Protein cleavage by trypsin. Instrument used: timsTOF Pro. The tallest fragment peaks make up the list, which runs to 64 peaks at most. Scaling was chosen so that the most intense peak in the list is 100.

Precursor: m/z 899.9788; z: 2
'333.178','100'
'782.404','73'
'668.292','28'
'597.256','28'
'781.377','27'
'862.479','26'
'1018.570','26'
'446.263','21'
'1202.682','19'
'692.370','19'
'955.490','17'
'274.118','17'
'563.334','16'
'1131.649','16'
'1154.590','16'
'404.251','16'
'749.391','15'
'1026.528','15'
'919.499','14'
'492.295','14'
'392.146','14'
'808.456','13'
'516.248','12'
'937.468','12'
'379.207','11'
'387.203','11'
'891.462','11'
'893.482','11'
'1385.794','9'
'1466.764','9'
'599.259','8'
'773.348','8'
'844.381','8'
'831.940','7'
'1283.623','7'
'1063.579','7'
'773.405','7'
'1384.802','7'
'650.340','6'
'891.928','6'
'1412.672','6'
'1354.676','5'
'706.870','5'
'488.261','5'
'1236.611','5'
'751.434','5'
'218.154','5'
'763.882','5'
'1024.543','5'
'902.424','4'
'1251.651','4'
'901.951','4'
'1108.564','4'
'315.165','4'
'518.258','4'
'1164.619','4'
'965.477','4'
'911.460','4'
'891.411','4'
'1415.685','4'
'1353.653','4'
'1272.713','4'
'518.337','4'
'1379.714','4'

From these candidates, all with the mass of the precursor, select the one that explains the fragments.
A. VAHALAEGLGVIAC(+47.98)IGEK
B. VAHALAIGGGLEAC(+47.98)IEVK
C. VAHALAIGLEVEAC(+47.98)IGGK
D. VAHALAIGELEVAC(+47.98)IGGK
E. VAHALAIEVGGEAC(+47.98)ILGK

Answer: A

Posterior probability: 90%
Fragment assignments: 315.17: y3-H2O; 333.18: y3; 379.21: b4; 446.26: y4; 492.30: b5; 563.33: b6; 597.26: y5; 668.29: y6; 692.37: b7; 749.39: b8; 781.38: y7; 862.48: b9; 891.46: precursor-NH3(2+); 919.50: b10; 937.47: y9; 1018.57: b11; 1131.65: b12; 1202.68: b13; 1236.61: y12; 1466.76: b15